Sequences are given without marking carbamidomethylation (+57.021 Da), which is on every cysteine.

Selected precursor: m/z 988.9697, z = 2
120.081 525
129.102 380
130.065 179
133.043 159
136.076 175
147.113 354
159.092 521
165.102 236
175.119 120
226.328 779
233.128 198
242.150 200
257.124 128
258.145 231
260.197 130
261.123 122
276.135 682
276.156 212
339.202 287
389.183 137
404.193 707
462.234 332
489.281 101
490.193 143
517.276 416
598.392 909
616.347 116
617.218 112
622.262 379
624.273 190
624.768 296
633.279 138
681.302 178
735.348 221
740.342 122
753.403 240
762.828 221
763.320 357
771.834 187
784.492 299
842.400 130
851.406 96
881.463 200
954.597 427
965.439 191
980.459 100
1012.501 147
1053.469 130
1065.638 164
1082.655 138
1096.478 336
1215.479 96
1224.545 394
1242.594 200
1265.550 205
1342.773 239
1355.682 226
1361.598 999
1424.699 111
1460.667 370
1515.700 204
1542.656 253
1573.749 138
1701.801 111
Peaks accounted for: Imm-F at 120.081, y1-H2O at 129.102, Imm-C(cam) at 133.043, y1 at 147.113, Imm-W at 159.092, internal-QL at 242.150, internal-QQ at 257.124, y2-H2O at 258.145, b2 at 276.135, y2 at 276.156, b3 at 404.193, y3 at 462.234, a4 at 489.281, internal-QMTE at 490.193, b4 at 517.276, b5 at 616.347, y4 at 622.262, y10²⁺ at 681.302, y5 at 735.348, b6 at 753.403, b13-H2O²⁺ at 842.400, b13²⁺ at 851.406, b7 at 881.463, y7 at 965.439, prec-NH3²⁺ at 980.459, b8 at 1012.501, y8 at 1096.478, y9 at 1224.545, b10 at 1242.594, b11 at 1355.682, y10 at 1361.598, y11 at 1460.667, b12 at 1515.700, y12 at 1573.749, b13 at 1701.801
Best match: FQQLVHQMTELCWEK (confidence 99%)
Precursor error: -1.8 ppm
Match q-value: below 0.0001
Protein's organism: Rattus norvegicus
Order not fixed by the main ion series: F1-Q2, T9-E10

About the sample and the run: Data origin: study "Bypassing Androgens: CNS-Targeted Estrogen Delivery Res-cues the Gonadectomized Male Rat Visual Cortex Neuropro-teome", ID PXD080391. Organism: Rattus norvegicus. Sample conditions: strain: Brown Norway; material: visual cortex; treatment: orchiectomy. enzyme=trypsin. The experiment used Orbitrap Exploris 480 as its mass spectrometer.